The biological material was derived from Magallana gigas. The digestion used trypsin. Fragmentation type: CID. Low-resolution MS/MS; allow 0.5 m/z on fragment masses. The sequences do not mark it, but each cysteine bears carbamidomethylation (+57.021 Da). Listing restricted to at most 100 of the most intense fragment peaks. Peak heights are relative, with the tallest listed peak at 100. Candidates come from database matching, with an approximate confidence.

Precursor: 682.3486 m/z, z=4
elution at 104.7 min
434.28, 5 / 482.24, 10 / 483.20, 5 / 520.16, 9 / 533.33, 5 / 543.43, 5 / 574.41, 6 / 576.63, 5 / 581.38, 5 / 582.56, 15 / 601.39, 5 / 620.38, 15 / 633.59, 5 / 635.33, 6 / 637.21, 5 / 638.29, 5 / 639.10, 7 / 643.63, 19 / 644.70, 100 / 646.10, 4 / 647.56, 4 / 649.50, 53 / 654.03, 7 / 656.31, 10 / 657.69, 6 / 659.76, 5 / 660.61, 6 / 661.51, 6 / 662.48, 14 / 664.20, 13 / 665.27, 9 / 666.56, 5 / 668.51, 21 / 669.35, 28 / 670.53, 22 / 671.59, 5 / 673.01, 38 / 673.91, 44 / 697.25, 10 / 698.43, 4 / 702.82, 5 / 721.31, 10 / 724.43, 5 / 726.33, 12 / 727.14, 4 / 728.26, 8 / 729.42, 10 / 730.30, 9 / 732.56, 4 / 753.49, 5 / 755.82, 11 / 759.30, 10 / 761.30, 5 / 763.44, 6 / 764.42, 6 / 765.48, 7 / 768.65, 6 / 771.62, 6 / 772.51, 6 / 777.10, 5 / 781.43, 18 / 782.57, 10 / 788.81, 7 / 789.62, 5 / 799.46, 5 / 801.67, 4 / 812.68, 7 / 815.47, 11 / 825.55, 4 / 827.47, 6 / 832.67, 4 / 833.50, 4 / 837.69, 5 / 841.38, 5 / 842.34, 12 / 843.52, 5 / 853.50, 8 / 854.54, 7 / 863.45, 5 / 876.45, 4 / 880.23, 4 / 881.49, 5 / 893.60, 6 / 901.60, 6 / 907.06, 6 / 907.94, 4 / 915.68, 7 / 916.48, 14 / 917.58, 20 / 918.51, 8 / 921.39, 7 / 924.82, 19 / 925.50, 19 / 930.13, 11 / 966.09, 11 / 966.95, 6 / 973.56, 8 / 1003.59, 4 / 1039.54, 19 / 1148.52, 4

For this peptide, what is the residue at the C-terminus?
Lysine, i.e. K.

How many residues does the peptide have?
Its length is 25 residues.

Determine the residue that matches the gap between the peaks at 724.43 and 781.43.
Gap of 57.00 observed, consistent with residue mass 57.02 for glycine (G).

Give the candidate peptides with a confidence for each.
QHVVFLGPPTDRPDIEGFTSVADTK
Match confidence: very high, 99%

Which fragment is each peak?
434.28,y4
533.33,y5
620.38,y6
649.50,y18³⁺
668.51,y19³⁺
673.91,b12²⁺
721.31,y7
724.43,b6
781.43,b7
782.57,b7 13C
925.50,y9
930.13,b17²⁺

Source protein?
HIG1 domain-containing protein (A0A8W8IP31), residues 19 to 43.

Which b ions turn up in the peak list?
b6, b7, b12 and b17.

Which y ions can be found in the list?
y4, y5, y6, y7, y9, y18 and y19.

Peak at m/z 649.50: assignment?
Ion y18³⁺ is the peak at m/z 649.50: the last 18 residues (PPTDRPDIEGFTSVADTK), charge 3+.